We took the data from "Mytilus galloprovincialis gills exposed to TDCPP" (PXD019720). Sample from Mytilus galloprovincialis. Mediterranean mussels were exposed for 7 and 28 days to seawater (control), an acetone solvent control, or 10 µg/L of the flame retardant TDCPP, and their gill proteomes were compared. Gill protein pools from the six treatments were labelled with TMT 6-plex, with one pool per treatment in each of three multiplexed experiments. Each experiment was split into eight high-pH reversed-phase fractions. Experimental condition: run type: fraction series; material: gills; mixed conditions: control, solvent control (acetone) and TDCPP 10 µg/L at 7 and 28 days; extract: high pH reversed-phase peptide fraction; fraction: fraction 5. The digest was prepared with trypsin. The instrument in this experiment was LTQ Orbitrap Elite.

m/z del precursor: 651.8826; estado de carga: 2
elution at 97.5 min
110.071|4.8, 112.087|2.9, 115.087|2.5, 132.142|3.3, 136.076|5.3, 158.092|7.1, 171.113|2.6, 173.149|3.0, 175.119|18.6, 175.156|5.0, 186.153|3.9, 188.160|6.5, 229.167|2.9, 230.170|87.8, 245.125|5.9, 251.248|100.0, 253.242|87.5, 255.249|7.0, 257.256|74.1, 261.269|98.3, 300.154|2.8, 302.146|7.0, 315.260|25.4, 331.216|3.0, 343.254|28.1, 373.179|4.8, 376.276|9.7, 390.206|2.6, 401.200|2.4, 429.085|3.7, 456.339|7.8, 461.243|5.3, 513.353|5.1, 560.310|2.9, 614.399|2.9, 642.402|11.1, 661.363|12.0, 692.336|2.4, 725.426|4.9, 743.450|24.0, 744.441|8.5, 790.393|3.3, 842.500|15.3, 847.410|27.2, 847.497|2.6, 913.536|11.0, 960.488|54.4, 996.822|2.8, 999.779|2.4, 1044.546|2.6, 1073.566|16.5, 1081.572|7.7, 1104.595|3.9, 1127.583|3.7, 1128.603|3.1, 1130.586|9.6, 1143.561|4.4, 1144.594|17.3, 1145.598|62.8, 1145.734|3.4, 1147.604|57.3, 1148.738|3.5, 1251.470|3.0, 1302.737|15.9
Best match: (+229.16)-ILGETVAAGSR
ID confidence: 99%
PTMs: a TMT 6/10/11-plex tag on the N-terminus | Formula: C53[13C]4H100N15[15N]O18 | Theoretical neutral mass: 1301.7506 Da | Mass error: +0.0 ppm | Intensity explained: 25% | Neutral mass: 1301.751 Da
Marked peaks: 112.087: Imm-R-NH3, 158.092: y(1)-NH3, 175.119: y(1), 230.170: cleaved tag, 245.125: y(2)-NH3, 302.146: y(3)-NH3, 315.260: a(1), 343.254: b(1), 373.179: y(4)-NH3, 390.206: y(4), 456.339: b(2), 461.243: y(5), 513.353: b(3), 560.310: y(6), 642.402: b(4), 661.363: y(7), 743.450: b(5)